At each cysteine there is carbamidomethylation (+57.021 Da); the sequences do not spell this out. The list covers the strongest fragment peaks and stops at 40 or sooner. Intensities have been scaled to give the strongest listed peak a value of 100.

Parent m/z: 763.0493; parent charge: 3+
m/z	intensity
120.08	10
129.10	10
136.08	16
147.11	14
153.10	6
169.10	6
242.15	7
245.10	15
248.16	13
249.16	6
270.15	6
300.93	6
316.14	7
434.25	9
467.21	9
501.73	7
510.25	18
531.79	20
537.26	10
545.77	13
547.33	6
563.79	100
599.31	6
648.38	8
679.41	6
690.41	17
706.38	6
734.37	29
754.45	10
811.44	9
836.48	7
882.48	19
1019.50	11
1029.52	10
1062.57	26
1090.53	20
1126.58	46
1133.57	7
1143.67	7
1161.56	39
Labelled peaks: y1 +K at 147.11; y2 +T at 248.16; y3 +W at 434.25; y4 +L at 547.33; y5 +T at 648.38; y6 +Y at 811.44; y7 +A at 882.48; y8 +M[Oxidation] at 1029.52; y9 +P at 1126.58; y9++ at 563.79; y10++ +A at 599.31; b5 at 467.21; b8 +PGL at 734.37; b11 +PMG at 1019.50; b11++ at 510.25; b12 +A at 1090.53; b12++ at 545.77; b13 +A at 1161.56; y1-H2O at 129.10; y9-CH4SO at 1062.57; b11-NH3++ at 501.73; b12-NH3++ at 537.26; a8 at 706.38; a13 at 1133.57; internal AP at 169.10; internal PM[Oxidation] at 245.10; internal APM[Oxidation] at 316.14; immonium Y at 136.08
Putative peptide: ANSGHPGLPMGAAPM[Oxidation]AYTLWTK
Confidence in the match: high
Modifications: oxidation on M15
Mass error: +14.6 ppm
Cleavages seen: 13 of 21
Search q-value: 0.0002
Observed mass: 2286.126 Da
Order not shown by the fragments: A1-H5, P6-L8, P9-G11

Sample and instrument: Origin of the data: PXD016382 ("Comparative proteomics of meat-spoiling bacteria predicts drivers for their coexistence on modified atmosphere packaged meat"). Protease for the digest: trypsin. Fragment spectra were generated by HCD and measured on Q Exactive HF-X.